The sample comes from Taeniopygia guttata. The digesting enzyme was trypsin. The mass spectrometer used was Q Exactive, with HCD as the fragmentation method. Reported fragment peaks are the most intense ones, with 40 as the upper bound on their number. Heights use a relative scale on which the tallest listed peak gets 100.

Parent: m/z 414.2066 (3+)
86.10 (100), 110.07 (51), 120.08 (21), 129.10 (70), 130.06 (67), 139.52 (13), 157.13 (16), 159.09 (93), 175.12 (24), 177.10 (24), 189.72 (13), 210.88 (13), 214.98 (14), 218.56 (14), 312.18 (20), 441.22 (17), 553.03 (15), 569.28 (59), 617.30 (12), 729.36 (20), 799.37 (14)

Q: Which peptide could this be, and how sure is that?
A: KVEEWGAEHR
Chance of being right: 99%

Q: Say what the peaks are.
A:
H immonium: 110.07
W immonium: 159.09
y1: 175.12
y2: 312.18
y3: 441.22
y5: 569.28
b6: 729.36

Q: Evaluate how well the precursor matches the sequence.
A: A theoretical m/z of 414.2072 puts the error at -1.3 ppm.